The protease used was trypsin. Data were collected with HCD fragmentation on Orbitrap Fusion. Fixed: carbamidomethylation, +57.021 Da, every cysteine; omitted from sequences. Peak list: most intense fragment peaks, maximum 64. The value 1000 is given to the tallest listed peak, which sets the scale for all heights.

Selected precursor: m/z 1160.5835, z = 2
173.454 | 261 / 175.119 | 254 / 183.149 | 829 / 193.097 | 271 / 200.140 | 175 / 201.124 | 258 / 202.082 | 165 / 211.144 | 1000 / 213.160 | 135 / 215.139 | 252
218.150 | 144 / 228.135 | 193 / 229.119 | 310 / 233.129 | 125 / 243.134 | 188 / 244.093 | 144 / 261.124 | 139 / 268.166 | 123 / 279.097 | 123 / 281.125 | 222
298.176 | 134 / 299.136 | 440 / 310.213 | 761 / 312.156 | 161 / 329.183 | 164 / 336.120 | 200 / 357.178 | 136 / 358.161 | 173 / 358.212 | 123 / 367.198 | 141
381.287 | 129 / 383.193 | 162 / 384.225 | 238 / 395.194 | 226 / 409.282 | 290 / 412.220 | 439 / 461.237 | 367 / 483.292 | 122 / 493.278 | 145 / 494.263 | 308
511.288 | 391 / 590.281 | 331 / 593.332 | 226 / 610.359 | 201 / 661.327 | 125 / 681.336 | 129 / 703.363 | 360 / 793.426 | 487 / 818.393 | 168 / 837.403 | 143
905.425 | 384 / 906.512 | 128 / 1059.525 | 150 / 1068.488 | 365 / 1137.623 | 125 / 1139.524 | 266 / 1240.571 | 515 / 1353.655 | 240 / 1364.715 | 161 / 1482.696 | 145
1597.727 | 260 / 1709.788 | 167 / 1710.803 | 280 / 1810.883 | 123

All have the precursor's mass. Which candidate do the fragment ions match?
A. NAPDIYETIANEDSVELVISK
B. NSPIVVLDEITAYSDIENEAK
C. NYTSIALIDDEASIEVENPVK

Option B, NSPIVVLDEITAYSDIENEAK. Looking at matched b and y ions, we get 0 for A, 18 for B and 0 for C.

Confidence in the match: almost certain, 99%
Peak annotations: [(183.149, "int(PI-CO)"), (200.140, "y2-H2O"), (201.124, "y2-NH3"), (202.082, "b2"), (211.144, "int(PI)"), (213.160, "int(IV)"), (215.139, "int(IT)"), (218.150, "y2"), (229.119, "int(LD)"), (243.134, "int(EI)"), (244.093, "int(EN)"), (281.125, "b3-H2O"), (298.176, "int(SPI)"), (299.136, "b3"), (310.213, "int(PIV)"), (329.183, "y3-H2O"), (357.178, "int(IEN)"), (358.161, "int(LDE)"), (384.225, "a4"), (395.194, "b4-NH3"), (409.282, "int(PIVV)"), (412.220, "b4"), (461.237, "y4"), (483.292, "a5"), (493.278, "b5-H2O"), (494.263, "b5-NH3"), (511.288, "b5"), (590.281, "y5"), (593.332, "b6-NH3"), (610.359, "b6"), (703.363, "y6"), (818.393, "y7"), (905.425, "y8"), (1068.488, "y9"), (1139.524, "y10"), (1240.571, "y11"), (1353.655, "y12"), (1482.696, "y13"), (1597.727, "y14"), (1710.803, "y15")]